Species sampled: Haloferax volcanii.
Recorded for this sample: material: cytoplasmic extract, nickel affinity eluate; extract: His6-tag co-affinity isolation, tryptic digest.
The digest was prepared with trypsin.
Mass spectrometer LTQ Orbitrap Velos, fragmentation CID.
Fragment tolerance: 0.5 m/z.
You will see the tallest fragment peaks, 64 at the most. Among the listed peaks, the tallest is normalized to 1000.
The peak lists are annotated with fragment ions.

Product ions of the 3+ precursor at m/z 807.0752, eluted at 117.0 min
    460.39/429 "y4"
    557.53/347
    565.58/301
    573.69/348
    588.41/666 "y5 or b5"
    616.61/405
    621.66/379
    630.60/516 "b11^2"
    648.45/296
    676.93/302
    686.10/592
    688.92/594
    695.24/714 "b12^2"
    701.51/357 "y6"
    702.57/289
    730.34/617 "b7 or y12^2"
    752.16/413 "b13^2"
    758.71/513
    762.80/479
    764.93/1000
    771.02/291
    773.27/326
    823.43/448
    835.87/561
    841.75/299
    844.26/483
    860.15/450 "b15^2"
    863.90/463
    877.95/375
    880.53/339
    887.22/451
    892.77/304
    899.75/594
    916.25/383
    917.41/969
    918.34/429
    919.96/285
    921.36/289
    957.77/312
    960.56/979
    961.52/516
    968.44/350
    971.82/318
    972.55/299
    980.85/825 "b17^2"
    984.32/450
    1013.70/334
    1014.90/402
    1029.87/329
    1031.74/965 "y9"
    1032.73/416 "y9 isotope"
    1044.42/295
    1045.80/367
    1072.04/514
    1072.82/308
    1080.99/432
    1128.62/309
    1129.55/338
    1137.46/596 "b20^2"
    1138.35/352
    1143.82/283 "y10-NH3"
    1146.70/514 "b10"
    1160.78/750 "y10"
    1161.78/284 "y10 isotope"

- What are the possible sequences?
  TNERSAATEWLENDTIQSLLK - almost certain, 99%

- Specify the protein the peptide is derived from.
  Lrp/AsnC family transcriptional regulator (JK351_17830, A0A8T5C575), residues 2 to 22.